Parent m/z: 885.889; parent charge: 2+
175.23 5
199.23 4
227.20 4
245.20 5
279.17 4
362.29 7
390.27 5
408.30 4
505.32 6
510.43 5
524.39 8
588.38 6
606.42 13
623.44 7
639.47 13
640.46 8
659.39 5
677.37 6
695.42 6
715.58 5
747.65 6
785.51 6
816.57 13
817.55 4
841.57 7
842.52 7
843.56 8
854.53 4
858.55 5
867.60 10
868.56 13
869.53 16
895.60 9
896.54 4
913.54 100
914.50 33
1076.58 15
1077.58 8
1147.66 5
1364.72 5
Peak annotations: 606.42 (y5) | 816.57 (y7) | 913.54 (y8) | 1076.58 (y9) | 245.20 (b2) | 408.30 (b3) | 695.42 (b6) | 858.55 (b7) | 588.38 (y5-H2O) | 895.60 (y8-H2O) | 227.20 (b2-H2O) | 677.37 (b6-H2O) | 817.55 (y7 M+1) | 914.50 (y8 M+1) | 1077.58 (y9 M+1)
Leading candidate: EDYDTAYPPLTDDQK (99%)
PTMs: none
Molecular formula: C77H111N17O31
Calculated mass: 1769.7632 Da
Matched intensity: 57%
Bond coverage: 6 of 14
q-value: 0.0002
Order taken from the database: E1-D2, D4-A6, P9-L10, T11-K15

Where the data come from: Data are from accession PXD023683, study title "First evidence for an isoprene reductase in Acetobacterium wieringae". Experimental condition: organism: enrichment culture (Acetobacterium wieringae and Comamonas sp.); material: cells; medium: H2/bicarbonate minimal medium; treatment: no isoprene; time: 10 days. Enzyme used for proteolysis: trypsin. The measurements used Orbitrap Fusion Lumos as the mass spectrometer and HCD for fragmentation. Low-resolution MS/MS; allow 0.5 m/z on fragment masses.